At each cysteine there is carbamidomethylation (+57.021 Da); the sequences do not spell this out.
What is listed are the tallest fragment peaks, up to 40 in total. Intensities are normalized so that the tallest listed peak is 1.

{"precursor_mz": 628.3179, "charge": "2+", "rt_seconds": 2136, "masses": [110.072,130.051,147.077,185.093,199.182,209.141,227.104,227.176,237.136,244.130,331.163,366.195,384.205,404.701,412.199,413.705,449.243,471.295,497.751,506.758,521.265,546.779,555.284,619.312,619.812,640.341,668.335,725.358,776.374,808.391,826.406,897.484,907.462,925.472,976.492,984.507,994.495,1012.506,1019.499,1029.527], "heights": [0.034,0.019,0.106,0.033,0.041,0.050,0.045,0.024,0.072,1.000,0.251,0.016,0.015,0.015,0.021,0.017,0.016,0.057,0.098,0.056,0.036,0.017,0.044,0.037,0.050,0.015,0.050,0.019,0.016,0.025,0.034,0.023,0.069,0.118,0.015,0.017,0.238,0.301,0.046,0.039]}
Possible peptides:
1. HVFHFGTVSPQ (confidence 99%)
Theoretical neutral mass: 1254.6146 Da | Precursor error: +5.3 ppm | Protein match: Basal cell adhesion molecule (BCAM, P50895) | Species: Homo sapiens | Neutral mass: 1254.621 Da | Order not shown by the fragments: H1-V2
Fragment ions: y2 = 244.130 | b9 = 1012.506 | y3 = 331.163 | b9-H2O = 994.495 | b8 = 925.472 | y1 = 147.077 | b9-H2O 2+ = 497.751 | b2 = 237.136 | b8-H2O = 907.462 | b9 2+ = 506.758 | a2 = 209.141 | b5 = 668.335 | p-H2O 2+ 13C = 619.812 | y9 = 1019.499 | y2-NH3 = 227.104 | b10 2+ = 555.284 | p-H2O 2+ = 619.312 | b4 = 521.265 | b7 = 826.406 | imm H = 110.072 | int. SP = 185.093 | b7-H2O = 808.391 | a8 = 897.484 | y1-NH3 = 130.051 | b6 = 725.358 | a9 = 984.507 | b7 2+ = 413.705 | b3-H2O = 366.195 | b7-H2O 2+ = 404.701 | a5 = 640.341 | b3 = 384.205

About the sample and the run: The sample is from Homo sapiens. MS2 fragmentation method: HCD.